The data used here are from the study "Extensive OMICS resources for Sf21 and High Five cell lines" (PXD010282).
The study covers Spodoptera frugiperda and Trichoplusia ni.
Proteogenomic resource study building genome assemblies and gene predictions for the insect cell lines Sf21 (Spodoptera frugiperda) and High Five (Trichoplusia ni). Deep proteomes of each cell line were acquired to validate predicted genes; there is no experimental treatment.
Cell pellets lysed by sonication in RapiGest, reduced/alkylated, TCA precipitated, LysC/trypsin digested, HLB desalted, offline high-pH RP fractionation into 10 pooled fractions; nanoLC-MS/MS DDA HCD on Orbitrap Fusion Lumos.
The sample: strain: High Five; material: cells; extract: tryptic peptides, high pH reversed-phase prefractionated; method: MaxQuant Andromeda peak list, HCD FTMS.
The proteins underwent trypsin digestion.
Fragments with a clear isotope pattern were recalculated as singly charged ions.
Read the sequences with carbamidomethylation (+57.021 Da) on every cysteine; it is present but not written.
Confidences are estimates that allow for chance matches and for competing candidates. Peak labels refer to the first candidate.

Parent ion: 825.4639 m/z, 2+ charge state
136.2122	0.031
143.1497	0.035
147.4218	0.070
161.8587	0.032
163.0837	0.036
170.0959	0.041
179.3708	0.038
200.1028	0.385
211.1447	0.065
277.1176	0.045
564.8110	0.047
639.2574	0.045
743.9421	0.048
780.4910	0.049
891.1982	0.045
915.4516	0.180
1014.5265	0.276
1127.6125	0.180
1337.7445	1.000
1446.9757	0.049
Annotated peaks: 915.4516 (y8); 1014.5265 (y9 +V); 1127.6125 (y10 +L); 1337.7445 (y12 +PL); 200.1028 (b2 +AQ); 211.1447 (LP internal)
Candidate: AQLPLLVEDAARPEK
Confidence in the match: probable, 90%
PTMs: none
Monoisotopic mass: 1648.9148 Da
Precursor mass error: -1.0 ppm
Matched intensity: 77%
Cleavages seen: 5 of 14
Order not fixed by the main ion series: A1-Q2, P4-L5, E8-K15